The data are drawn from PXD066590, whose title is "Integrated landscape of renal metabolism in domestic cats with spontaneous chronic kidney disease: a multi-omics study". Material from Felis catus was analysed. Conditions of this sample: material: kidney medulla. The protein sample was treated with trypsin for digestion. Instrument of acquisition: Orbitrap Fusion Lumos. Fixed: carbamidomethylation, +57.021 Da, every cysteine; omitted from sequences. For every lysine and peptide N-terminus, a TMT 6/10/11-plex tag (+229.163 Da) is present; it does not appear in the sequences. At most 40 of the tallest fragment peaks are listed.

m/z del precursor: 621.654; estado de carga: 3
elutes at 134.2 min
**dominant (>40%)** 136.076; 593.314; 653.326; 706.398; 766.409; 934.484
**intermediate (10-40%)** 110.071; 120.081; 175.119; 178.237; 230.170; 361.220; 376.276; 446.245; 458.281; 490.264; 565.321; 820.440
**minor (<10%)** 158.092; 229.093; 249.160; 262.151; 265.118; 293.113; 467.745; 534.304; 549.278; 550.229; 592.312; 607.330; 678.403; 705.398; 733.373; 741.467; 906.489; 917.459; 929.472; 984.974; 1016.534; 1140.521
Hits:
  ESFLNNYIYEVSR (confidence 99%)
Elemental formula: C82[13C]4H128N19[15N]O26 | Monoisotopic mass: 1861.9413 Da | Intensity explained: 79% | Bonds covered: 11 of 12 | Protein: Albumin domain-containing protein (AFM, A0ABI7XFI2) | Residues: 156-168 | Order taken from the database: E1-S2
What each peak is:
| m/z | ion |
|---|---|
| 120.081 | immonium F |
| 136.076 | immonium Y |
| 158.092 | y1-NH3 |
| 175.119 | y1 |
| 229.093 | int. NN |
| 230.170 | whole tag |
| 262.151 | y2 |
| 265.118 | int. YE-CO |
| 293.113 | int. YE |
| 361.220 | y3 |
| 446.245 | b2 |
| 490.264 | y4 |
| 565.321 | a3 |
| 593.314 | b3 |
| 653.326 | y5 |
| 678.403 | a4 |
| 706.398 | b4 |
| 766.409 | y6 |
| 820.440 | b5 |
| 906.489 | a6 |
| 917.459 | b6-NH3 |
| 929.472 | y7 |
| 934.484 | b6 |